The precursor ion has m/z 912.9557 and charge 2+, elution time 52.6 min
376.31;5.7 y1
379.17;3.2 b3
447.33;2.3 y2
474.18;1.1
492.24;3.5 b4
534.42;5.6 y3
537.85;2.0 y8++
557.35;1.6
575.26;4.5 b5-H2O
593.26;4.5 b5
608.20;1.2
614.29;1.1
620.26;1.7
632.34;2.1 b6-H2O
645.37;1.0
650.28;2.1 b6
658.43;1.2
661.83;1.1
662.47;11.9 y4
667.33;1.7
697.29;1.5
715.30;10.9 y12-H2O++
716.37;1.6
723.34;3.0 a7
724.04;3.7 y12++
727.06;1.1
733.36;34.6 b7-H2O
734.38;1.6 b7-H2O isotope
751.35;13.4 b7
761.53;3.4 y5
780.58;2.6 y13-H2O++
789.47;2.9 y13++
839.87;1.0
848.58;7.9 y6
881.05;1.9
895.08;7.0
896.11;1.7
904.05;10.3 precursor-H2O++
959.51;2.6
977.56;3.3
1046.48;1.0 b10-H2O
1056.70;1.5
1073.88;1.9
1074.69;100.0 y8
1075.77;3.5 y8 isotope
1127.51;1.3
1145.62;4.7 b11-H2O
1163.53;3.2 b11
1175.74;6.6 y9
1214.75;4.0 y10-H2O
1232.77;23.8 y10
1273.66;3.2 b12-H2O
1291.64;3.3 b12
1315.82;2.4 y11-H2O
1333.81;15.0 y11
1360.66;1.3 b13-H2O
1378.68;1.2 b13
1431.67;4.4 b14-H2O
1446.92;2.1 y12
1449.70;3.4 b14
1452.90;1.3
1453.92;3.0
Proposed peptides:
  SC(cam)MLTGTPESVQSAK(tmt), probability 99%
Formula: C72[13C]4H130N19[15N]O27S2
Monoisotopic mass: 1823.8960 Da
Mass error: +0.5 ppm
Explained intensity: 88%
Source protein: Far upstream element-binding protein 1 (FUBP1, Q96AE4)
Protein positions: 147-161
Residues whose order the peaks leave open: S1-C2, P8-E9

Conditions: The sample is from Homo sapiens. The sample: run type: fraction series; strain: Jurkat; material: cells; health: T-cell acute lymphoblastic leukemia cell line; time: 4 hours; tmt channels: vehicle (DMSO) x3, ALV1 1 µM, ALV2 1 µM; fraction: 12. Digest: trypsin. The instrument was Orbitrap Fusion Lumos, and the fragmentation method was CID. Expect fragment mass errors of up to 0.5 m/z.